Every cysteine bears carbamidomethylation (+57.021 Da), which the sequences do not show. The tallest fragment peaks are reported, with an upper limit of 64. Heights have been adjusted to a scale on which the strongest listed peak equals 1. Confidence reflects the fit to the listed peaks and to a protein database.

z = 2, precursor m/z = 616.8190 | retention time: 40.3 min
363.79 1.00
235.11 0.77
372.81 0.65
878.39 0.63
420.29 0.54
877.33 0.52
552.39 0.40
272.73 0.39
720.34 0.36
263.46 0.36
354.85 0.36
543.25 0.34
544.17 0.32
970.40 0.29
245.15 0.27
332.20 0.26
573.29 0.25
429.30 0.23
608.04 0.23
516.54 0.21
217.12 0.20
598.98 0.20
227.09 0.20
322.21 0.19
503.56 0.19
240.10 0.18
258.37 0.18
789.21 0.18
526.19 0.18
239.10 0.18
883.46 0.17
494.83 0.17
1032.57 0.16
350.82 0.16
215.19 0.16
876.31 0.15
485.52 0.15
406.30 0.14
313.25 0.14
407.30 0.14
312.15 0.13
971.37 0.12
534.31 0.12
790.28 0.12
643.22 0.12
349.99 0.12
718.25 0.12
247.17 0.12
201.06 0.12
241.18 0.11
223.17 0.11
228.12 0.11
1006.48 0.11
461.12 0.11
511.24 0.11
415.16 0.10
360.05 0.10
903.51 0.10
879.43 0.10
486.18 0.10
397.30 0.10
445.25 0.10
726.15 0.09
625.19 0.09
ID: DFSYFGALGKK (prob. 0.99)
Modifications: none; Mass error: -0.2 ppm; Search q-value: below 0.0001; Protein match: Redox-sensing transcriptional repressor Rex (rex, O05521); Taxon: Bacillus subtilis; Neutral mass: 1231.623 Da
Peak labels:
363.79 1.00 none
235.11 0.77 a2
372.81 0.65 none
878.39 0.63 none
420.29 0.54 none
877.33 0.52 none
552.39 0.40 none
272.73 0.39 none
720.34 0.36 y7
263.46 0.36 none
354.85 0.36 none
543.25 0.34 none
544.17 0.32 none
970.40 0.29 y9
245.15 0.27 b2-H2O
332.20 0.26 y3
573.29 0.25 y6
429.30 0.23 none
608.04 0.23 p-H2O(2+)
516.54 0.21 none
217.12 0.20 none
598.98 0.20 none
227.09 0.20 none
322.21 0.19 a3
503.56 0.19 none
240.10 0.18 none
258.37 0.18 none
789.21 0.18 none
526.19 0.18 none
239.10 0.18 none
883.46 0.17 y8
494.83 0.17 none
1032.57 0.16 none
350.82 0.16 none
215.19 0.16 none
876.31 0.15 none
485.52 0.15 none
406.30 0.14 none
313.25 0.14 none
407.30 0.14 none
312.15 0.13 none
971.37 0.12 y9 iso1
534.31 0.12 none
790.28 0.12 none
643.22 0.12 none
349.99 0.12 b3
718.25 0.12 none
247.17 0.12 none
201.06 0.12 none
241.18 0.11 none
223.17 0.11 none
228.12 0.11 none
1006.48 0.11 none
461.12 0.11 none
511.24 0.11 none
415.16 0.10 none
360.05 0.10 none
903.51 0.10 none
879.43 0.10 none
486.18 0.10 none
397.30 0.10 none
445.25 0.10 y4
726.15 0.09 none
625.19 0.09 none

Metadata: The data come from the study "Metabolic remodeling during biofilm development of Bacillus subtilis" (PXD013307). The sample analysed here came from Bacillus subtilis subsp. subtilis NCIB 3610 = ATCC 6051 = DSM 10. Recorded for this sample: strain: NCIB 3610; material: pellicle biofilm cells; time: 28 h. Protein cleavage by trypsin. MS/MS fragmentation: HCD. MS2 resolution: low (0.5 m/z tolerance).